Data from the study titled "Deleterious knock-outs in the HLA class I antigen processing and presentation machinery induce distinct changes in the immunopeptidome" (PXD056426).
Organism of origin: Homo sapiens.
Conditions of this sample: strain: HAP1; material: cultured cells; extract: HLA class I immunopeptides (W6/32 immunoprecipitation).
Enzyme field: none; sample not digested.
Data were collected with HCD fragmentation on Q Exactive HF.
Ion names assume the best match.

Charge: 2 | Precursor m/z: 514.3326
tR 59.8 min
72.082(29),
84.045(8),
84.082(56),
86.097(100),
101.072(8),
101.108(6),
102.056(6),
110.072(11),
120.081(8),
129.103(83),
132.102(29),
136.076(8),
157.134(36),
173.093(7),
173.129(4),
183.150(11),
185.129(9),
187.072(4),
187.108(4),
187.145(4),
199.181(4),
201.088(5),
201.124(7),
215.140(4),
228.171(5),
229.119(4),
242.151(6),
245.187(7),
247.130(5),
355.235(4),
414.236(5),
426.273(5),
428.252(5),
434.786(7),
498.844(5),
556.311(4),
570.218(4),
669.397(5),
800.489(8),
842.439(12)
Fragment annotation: immonium V at 72.08, immonium Q-NH3 at 84.05, immonium K-NH3 at 84.08, immonium L/I at 86.10, immonium Q at 101.07, a1 at 101.11, y1 at 132.10, b2 at 228.17, y2 at 245.19, y3-H2O at 355.24, b4 at 414.24, internal ADKI at 428.25, y7 at 800.49
Peptide: KVADKIQLI
Chance of being right: 0.99
Formula: C47H86N12O13; Calculated mass: 1026.6437 Da; Explained intensity: 50%; Bond coverage: 4 of 8; Measured neutral mass: 1026.651 Da